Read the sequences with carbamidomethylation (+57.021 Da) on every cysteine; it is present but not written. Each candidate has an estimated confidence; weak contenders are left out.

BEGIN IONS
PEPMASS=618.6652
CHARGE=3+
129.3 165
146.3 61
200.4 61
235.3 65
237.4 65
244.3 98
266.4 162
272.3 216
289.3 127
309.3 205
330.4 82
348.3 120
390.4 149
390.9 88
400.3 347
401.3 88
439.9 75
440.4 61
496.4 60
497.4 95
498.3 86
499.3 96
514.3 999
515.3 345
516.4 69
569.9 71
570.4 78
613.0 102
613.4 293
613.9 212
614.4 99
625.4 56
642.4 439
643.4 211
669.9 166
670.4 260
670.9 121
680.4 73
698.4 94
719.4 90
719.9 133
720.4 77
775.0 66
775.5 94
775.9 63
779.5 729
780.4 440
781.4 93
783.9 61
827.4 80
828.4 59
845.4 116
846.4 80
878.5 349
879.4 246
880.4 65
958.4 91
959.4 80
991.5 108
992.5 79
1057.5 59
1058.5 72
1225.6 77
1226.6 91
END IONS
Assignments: y4 at 514.3, y5 +K at 642.4, y6 +H at 779.5, y6 2+ at 390.4, y7 +V at 878.5, y7 2+ at 439.9, y8 +I at 991.5, y9 2+ +F at 569.9, y10 +S at 1225.6, y10 2+ at 613.4, y11 2+ +L at 669.9, b2 +QC at 289.3, y5-NH3 at 625.4, b4-NH3 at 499.3, b6-H2O at 698.4, b7-H2O at 845.4, b9-NH3 at 1058.5, y3-NH3 or b3-NH3 at 400.3, b12 2+ or y12 2+ at 719.4, precursor-H2O 3+ at 613.0, y4 iso1 at 515.3, y5 iso1 at 643.4, y6 iso1 at 780.4, b7-H2O iso1 at 846.4, y7 iso1 at 879.4, y8 iso1 at 992.5
Match: QCQVLSFIVHKPNQR (prob. 0.99)
Modifications: only the fixed ones
Elemental formula: C81H132N26O22S
Error: +0.4 ppm
Intensity explained: 61%
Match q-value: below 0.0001
Source protein: Ribulose bisphosphate carboxylase small subunit (cbbS, Q10WH8)
Taxon: Trichodesmium erythraeum
Neutral mass: 1852.974 Da

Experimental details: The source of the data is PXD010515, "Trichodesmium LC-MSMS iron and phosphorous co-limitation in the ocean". The sample was taken from Trichodesmium erythraeum IMS101. Experimental condition: strain: IMS101. Peptides were generated by digestion with trypsin. Note that the instrument was Orbitrap Fusion. Fragment tolerance: 0.5 m/z.